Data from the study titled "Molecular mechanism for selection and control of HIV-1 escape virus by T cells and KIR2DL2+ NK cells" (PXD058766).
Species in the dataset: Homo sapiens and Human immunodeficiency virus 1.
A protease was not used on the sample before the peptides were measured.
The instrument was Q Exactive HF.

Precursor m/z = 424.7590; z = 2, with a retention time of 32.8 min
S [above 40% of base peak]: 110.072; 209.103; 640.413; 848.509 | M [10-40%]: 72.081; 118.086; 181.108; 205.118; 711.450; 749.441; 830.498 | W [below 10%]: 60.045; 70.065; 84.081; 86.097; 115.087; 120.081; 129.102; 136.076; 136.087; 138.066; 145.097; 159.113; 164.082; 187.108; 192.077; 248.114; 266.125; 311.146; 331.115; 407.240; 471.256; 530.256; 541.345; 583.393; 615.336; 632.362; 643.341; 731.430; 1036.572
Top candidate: HAGPIRVV (prob. 0.99)
Modifications: none | Formula: C38H65N13O9 | Calculated mass: 847.5028 Da | Error: +0.7 ppm | Share of listed intensity explained: 79% | Cleavages seen: 5 of 7 | Source protein: Alanyl-tRNA editing protein Aarsd1 (AARSD1, Q9BTE6) | Organism: Homo sapiens | Neutral mass: 847.503 Da | Residues the ladder does not order: P4-R6
Ions assigned:
118.086 → y1
583.393 → y5
640.413 → y6
711.450 → y7
209.103 → b2
266.125 → b3
632.362 → b6
731.430 → b7
248.114 → b3-H2O
615.336 → b6-NH3
181.108 → a2
848.509 → prec
70.065 → Imm-P
72.081 → Imm-V
86.097 → Imm-L/I
110.072 → Imm-H